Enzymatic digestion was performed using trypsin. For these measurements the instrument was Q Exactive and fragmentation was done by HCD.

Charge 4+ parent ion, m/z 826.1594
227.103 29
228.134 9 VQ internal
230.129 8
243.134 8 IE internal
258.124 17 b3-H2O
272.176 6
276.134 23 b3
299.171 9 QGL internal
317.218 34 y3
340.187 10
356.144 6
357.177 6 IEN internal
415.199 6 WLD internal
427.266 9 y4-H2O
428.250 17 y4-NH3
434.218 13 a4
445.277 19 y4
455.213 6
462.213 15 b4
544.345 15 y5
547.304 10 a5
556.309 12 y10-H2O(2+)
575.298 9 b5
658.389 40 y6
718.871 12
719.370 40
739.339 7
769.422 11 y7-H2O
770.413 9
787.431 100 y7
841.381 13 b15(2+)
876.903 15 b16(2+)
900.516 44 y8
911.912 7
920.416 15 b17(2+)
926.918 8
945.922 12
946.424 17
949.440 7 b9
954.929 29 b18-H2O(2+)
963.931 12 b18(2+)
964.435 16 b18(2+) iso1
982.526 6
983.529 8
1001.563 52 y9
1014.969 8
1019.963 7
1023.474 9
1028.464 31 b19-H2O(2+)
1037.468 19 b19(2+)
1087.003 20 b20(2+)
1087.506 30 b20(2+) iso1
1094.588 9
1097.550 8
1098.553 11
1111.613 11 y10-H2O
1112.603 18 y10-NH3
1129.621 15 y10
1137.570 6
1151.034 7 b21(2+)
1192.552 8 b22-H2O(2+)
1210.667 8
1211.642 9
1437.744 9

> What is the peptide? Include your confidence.
GFAWLDTGTHESLHEASSFVQTIENVQGLK (prob. 0.99)

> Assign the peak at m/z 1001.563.
The peak at m/z 1001.563 is assigned to y9, which represents the last 9 residues (TIENVQGLK), charge 1+.

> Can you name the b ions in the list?
b3, b4, b5, b9, b15, b16, b17, b18, b19, b20 and b21.

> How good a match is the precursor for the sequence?
From the calculated m/z, 826.1586, an error of +1.0 ppm follows.